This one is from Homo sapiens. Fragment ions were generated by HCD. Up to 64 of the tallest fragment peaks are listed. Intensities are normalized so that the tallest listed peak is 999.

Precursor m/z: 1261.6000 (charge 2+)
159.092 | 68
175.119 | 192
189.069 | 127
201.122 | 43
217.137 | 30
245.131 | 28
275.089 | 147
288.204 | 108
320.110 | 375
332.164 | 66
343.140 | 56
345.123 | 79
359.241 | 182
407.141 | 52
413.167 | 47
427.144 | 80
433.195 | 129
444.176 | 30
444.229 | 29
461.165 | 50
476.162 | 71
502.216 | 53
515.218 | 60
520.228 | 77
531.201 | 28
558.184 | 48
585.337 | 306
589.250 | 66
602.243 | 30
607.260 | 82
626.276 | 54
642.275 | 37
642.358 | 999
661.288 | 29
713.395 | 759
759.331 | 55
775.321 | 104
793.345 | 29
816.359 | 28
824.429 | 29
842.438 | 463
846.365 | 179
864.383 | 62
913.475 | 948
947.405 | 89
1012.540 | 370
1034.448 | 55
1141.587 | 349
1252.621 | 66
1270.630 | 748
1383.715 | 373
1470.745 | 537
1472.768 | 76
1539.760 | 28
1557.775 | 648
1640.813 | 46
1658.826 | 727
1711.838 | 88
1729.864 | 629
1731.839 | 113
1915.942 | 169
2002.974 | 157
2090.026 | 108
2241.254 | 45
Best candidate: GMMLSSWATSSIEEVAEAGPEALR (99%)
Calculated mass: 2521.1829 Da | Error: +1.0 ppm | Protein's organism: Homo sapiens | Neutral mass: 2521.185 Da
Fragment matches: 159.092 imm. W, 175.119 y1, 189.069 b2, 201.122 int. LS, 217.137 int. ML-28, 245.131 int. ML, 288.204 y2, 320.110 b3, 332.164 int. MLS, 359.241 y3, 433.195 b4, 502.216 b5-18, 520.228 b5, 585.337 y5, 589.250 b6-18, 607.260 b6, 642.358 y6, 713.395 y7, 775.321 b7-18, 793.345 b7, 824.429 y8-18, 842.438 y8, 846.365 b8-18, 864.383 b8, 913.475 y9, 947.405 b9-18, 1012.540 y10, 1034.448 b10-18, 1141.587 y11, 1252.621 y12-18, 1270.630 y12, 1383.715 y13, 1470.745 y14, 1539.760 y15-18, 1557.775 y15, 1640.813 y16-18, 1658.826 y16, 1711.838 y17-18, 1729.864 y17, 1915.942 y18, 2002.974 y19, 2090.026 y20